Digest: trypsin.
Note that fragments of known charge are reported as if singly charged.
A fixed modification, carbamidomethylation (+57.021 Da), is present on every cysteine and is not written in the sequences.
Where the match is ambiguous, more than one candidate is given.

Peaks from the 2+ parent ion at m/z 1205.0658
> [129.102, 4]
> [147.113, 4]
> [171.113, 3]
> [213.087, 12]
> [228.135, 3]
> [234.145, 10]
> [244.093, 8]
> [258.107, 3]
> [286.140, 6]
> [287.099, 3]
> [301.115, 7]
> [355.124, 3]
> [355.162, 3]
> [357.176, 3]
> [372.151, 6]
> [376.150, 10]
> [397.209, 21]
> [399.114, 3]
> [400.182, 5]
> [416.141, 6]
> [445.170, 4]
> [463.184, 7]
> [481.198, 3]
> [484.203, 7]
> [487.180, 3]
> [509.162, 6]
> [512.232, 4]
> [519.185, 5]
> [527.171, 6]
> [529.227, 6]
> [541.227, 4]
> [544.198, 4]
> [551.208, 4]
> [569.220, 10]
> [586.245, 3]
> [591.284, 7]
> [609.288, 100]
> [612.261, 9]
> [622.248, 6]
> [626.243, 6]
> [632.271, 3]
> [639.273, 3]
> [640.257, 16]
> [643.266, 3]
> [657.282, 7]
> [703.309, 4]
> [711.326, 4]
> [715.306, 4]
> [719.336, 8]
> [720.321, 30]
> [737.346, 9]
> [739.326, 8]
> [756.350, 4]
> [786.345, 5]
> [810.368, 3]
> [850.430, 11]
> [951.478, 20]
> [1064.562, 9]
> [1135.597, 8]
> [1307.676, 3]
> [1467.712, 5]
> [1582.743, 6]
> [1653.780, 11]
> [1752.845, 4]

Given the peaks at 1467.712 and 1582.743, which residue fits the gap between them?
Subtraction gives 115.031, which matches the residue mass of aspartate (D) (115.027).

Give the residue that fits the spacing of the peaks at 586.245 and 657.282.
Measured gap 71.037 versus residue mass 71.037: a match to alanine (A).

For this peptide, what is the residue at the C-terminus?
K, lysine.

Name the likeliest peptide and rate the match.
LGDNEGAVADCTAALTLQPDYSK
Assignment confidence: high

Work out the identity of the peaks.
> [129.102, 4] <y1-H2O>
> [147.113, 4] <y1>
> [171.113, 3] <b2>
> [213.087, 12] <internal PD>
> [228.135, 3] <internal GAV>
> [234.145, 10] <y2>
> [244.093, 8] <internal NE>
> [258.107, 3] <internal EGA>
> [286.140, 6] <b3>
> [287.099, 3] <internal GDN>
> [301.115, 7] <internal NEG>
> [355.124, 3] <none>
> [355.162, 3] <none>
> [357.176, 3] <internal EGAV>
> [372.151, 6] <internal NEGA>
> [376.150, 10] <internal PDY>
> [397.209, 21] <y3>
> [399.114, 3] <none>
> [400.182, 5] <b4>
> [416.141, 6] <internal GDNE>
> [445.170, 4] <none>
> [463.184, 7] <internal PDYS>
> [481.198, 3] <none>
> [484.203, 7] <none>
> [487.180, 3] <none>
> [509.162, 6] <none>
> [512.232, 4] <y4>
> [519.185, 5] <none>
> [527.171, 6] <none>
> [529.227, 6] <b5>
> [541.227, 4] <none>
> [544.198, 4] <none>
> [551.208, 4] <none>
> [569.220, 10] <b6-NH3>
> [586.245, 3] <b6>
> [591.284, 7] <none>
> [609.288, 100] <y5>
> [612.261, 9] <none>
> [622.248, 6] <none>
> [626.243, 6] <none>
> [632.271, 3] <none>
> [639.273, 3] <b7-H2O>
> [640.257, 16] <b7-NH3>
> [643.266, 3] <none>
> [657.282, 7] <b7>
> [703.309, 4] <none>
> [711.326, 4] <none>
> [715.306, 4] <none>
> [719.336, 8] <y6-H2O>
> [720.321, 30] <y6-NH3>
> [737.346, 9] <y6>
> [739.326, 8] <b8-NH3>
> [756.350, 4] <b8>
> [786.345, 5] <none>
> [810.368, 3] <b9-NH3>
> [850.430, 11] <y7>
> [951.478, 20] <y8>
> [1064.562, 9] <y9>
> [1135.597, 8] <y10>
> [1307.676, 3] <y12>
> [1467.712, 5] <y13>
> [1582.743, 6] <y14>
> [1653.780, 11] <y15>
> [1752.845, 4] <y16>

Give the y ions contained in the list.
y1, y2, y3, y4, y5, y6, y7, y8, y9, y10, y12, y13, y14, y15 and y16.

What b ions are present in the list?
b2, b3, b4, b5, b6, b7 and b8.

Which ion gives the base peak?
m/z 609.288 is assigned as y5, that is, the last 5 residues (PDYSK), charge 1+.

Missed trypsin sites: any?
It has none.